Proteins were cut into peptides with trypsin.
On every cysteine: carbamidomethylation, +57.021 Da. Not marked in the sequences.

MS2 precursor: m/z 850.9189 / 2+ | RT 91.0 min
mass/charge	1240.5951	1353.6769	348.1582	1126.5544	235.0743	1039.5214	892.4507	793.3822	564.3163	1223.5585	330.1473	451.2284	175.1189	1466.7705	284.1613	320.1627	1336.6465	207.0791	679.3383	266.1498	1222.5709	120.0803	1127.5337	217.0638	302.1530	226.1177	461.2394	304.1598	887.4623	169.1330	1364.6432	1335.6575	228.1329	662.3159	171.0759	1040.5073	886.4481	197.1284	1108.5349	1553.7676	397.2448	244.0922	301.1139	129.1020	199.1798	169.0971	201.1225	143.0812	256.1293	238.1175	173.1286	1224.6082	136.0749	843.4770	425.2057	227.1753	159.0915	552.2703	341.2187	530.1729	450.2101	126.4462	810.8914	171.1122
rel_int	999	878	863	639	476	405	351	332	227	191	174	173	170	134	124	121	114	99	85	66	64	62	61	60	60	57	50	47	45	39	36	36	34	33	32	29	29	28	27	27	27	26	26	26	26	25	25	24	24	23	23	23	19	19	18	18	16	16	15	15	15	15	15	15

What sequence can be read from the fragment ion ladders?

The precursor m/z of 850.9189 at charge 2+ translates to a neutral mass of 1699.823 Da.

The y series is read from the C-terminus and starts from water plus a proton (19.018):
y1 175.1189: +156.1011 = R
y2 304.1598: +129.0409 = E
y3 451.2284: +147.0686 = F
y4 564.3163: +113.0879 = L/I
y5 679.3383: +115.0220 = D
y6 793.3822: +114.0439 = N
y7 892.4507: +99.0685 = V
y8 1039.5214: +147.0707 = F
y9 1126.5544: +87.0330 = S
y10 1240.5951: +114.0407 = N
y11 1353.6769: +113.0818 = L/I
y12 1466.7705: +113.0936 = L/I
MH+ - last y ion: 234.06 = a gap, perhaps M(+15.99) + S

Beginning at a proton (1.007), read the b ions from the N-terminus:
b2 235.0743: +234.0670 = a gap, perhaps M(+15.99) + S
b3 348.1582: +113.0839 = L/I
b4 461.2394: +113.0812 = L/I
b6 662.3159: +201.0765 = a gap, perhaps N + S

The steps fix <234.0670>LLNSFVNDLFER, where a mass stands for residues that they leave open. L stands for leucine or isoleucine, which have the same mass.

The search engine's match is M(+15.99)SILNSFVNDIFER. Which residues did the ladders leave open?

234.0670 Da is M(+15.99)S, whose residues add up to 234.067.
Peptide mass: 1699.824 Da (calculated).

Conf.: confident
Identified fragments:
mz,ion
120.0803,immonium F
171.0759,b2-CH4SO
173.1286,internal SI-CO
175.1189,y1
199.1798,internal IL-CO
201.1225,internal SI
207.0791,a2
217.0638,b2-H2O
227.1753,internal IL
228.1329,internal LN
235.0743,b2
284.1613,b3-CH4SO
304.1598,y2
320.1627,a3
330.1473,b3-H2O
341.2187,internal ILN
348.1582,b3
397.2448,b4-CH4SO
451.2284,y3
461.2394,b4
564.3163,y4
662.3159,b6
679.3383,y5
793.3822,y6
892.4507,y7
1039.5214,y8
1108.5349,y9-H2O
1126.5544,y9
1222.5709,y10-H2O
1223.5585,y10-NH3
1240.5951,y10
1335.6575,y11-H2O
1336.6465,y11-NH3
1353.6769,y11
1466.7705,y12